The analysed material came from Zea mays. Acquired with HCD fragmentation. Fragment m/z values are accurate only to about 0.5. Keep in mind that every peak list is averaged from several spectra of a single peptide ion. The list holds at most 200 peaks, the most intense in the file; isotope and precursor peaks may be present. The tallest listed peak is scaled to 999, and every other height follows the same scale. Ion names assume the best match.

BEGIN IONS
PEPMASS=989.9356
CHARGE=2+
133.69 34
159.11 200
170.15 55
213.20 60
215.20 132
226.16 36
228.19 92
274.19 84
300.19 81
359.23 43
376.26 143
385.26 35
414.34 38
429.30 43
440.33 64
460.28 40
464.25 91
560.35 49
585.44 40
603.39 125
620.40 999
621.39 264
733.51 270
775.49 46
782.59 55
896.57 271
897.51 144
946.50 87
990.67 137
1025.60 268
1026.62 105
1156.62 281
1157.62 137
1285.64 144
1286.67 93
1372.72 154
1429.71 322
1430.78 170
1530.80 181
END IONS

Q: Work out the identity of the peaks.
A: 376.26 y4, 620.40 y6, 733.51 y7, 896.57 y8, 1025.60 y9, 1156.62 y10, 1285.64 y11, 1372.72 y12, 1429.71 y13, 1530.80 y14, 215.20 y2-NH3, 359.23 y4-NH3, 603.39 y6-NH3, 274.19 a2, 621.39 y6 isotope, 897.51 y8 isotope, 1026.62 y9 isotope, 1157.62 y10 isotope, 1286.67 y11 isotope, 1430.78 y13 isotope

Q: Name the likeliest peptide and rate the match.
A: WDFTGSEMEYLPFGSGR, 99%

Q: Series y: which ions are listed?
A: y4, y6, y7, y8, y9, y10, y11, y12, y13 and y14.

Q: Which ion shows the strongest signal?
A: The ion y6 gives the peak at m/z 620.40; it corresponds to the last 6 residues (PFGSGR), charge 1+.